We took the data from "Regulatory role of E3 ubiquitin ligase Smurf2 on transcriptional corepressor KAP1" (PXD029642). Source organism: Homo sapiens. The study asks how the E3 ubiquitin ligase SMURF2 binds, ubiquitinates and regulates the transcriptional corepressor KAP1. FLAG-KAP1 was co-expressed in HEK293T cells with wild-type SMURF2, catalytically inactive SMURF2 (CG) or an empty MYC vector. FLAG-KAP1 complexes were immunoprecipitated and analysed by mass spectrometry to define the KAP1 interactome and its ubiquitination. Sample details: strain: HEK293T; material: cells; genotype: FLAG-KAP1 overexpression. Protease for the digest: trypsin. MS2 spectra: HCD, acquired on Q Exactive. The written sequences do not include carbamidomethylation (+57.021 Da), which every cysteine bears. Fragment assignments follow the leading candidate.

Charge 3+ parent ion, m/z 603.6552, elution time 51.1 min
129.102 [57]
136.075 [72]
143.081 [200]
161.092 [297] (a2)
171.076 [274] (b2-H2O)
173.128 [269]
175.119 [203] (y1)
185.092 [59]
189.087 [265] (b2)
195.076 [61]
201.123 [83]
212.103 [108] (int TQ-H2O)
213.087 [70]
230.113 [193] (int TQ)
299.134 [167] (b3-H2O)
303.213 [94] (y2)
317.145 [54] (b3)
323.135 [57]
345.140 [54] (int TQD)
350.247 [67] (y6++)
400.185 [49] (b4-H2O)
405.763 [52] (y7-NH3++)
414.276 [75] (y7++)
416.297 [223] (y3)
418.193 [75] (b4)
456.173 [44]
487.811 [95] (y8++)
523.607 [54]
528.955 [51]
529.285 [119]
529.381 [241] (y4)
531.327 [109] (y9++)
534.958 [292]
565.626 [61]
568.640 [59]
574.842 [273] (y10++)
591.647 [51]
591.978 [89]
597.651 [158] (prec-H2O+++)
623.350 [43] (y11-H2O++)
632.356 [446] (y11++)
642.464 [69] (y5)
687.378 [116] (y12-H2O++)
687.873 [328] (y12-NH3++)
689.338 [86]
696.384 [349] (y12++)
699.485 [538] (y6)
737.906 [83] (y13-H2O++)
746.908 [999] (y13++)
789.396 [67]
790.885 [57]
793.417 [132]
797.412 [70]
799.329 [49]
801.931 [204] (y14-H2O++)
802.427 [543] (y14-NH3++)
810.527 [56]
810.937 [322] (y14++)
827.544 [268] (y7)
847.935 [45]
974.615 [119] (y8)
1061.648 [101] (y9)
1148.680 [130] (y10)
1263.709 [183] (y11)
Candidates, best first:
* STQTQDSSFQGLILKR [99%]
Mods: none; Calculated mass: 1807.9428 Da; Precursor error: +0.5 ppm; Matched intensity: 78%; Backbone bonds with an ion: 14 of 15; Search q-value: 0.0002; Observed mass: 1807.944 Da